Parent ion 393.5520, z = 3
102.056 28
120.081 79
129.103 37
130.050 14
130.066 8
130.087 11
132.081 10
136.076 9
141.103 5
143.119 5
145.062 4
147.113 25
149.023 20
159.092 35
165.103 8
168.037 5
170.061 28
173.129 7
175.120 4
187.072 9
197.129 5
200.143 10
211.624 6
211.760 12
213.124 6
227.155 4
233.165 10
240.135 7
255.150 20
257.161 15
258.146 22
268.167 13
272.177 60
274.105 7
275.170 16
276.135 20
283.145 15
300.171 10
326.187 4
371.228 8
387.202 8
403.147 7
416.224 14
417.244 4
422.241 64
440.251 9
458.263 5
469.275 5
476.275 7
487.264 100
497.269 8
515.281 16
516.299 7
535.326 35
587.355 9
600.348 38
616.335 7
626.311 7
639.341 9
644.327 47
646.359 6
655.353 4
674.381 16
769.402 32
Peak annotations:
ion	m/z
y1	147.113
y2	275.170
y3	422.241
y3 2+	211.624
y4	535.326
y4 2+	268.167
b3	371.228
b4	458.263
b5	515.281
b5 2+	258.146
b6	644.327
y1-H2O	129.103
y1-NH3	130.087
y2-H2O	257.161
y5-H2O	646.359
b4-H2O	440.251
b5-H2O	497.269
b6-H2O	626.311
a6	616.335
internal ESG	274.105
internal ESGE	403.147
E immonium	102.056
F immonium	120.081
Assignment: KIESGELFQK (98%)
Calculated mass: 1177.6343 Da
Share of listed intensity explained: 44%
Cleavages seen: 7 of 9
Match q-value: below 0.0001
From protein: 2-oxoglutarate dehydrogenase E1 component (odhA, P23129)
Position in protein: 173-182
Neutral mass: 1177.634 Da

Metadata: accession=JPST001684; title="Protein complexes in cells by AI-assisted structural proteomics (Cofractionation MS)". Sample origin: Bacillus subtilis subsp. subtilis str. 168. Conditions of this sample: strain: 168. The protease here was trypsin. Instrument used: Q Exactive.